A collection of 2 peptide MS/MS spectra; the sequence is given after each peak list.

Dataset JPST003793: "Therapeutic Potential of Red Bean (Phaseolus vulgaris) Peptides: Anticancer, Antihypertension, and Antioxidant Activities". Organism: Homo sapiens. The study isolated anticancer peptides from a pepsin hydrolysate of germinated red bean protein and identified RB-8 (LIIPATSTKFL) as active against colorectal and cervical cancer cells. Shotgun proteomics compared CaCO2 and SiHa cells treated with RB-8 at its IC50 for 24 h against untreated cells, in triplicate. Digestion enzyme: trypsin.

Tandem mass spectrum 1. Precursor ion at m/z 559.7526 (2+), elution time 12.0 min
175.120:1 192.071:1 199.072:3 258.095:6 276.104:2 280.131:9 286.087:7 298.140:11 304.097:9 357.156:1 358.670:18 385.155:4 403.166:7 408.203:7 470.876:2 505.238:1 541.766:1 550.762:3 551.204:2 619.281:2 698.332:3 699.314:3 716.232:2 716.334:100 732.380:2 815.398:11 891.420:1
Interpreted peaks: y_1+ = 175.120, y_4+ = 505.238, y_5+ = 619.281, y_6+ = 716.334, y_6++ = 358.670, y_7+ = 815.398, y_7++ = 408.203, b_2+ = 304.097, b_3+ = 403.166, y_6-NH3+ = 699.314, b_2-H2O+ = 286.087, b_3-H2O+ = 385.155, a_2+ = 276.104
Candidate: EC[+71.0371]VPNSNER (high)

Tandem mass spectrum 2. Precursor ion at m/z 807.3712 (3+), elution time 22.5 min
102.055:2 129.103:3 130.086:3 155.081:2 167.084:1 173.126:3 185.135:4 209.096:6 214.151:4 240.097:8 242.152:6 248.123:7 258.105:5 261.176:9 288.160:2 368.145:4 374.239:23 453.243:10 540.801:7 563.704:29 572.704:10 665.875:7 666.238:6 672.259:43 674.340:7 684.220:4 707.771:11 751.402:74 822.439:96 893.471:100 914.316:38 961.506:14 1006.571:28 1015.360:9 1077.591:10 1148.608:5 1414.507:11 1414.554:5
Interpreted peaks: y_3+ = 374.239, y_6+ = 751.402, y_7+ = 822.439, y_8+ = 893.471, y_9+ = 1006.571, y_10+ = 1077.591, b_8+ = 914.316, b_9+ = 1015.360, b_13+ = 1414.554, y_1-H2O+ = 129.103, y_1-NH3+ = 130.086, b_2-H2O+ = 209.096, b_6-H2O+ = 684.220, a_1+ = 102.055
Candidate: EPAC[+71.0371]DDPDTEQAALAAVDYINK (high)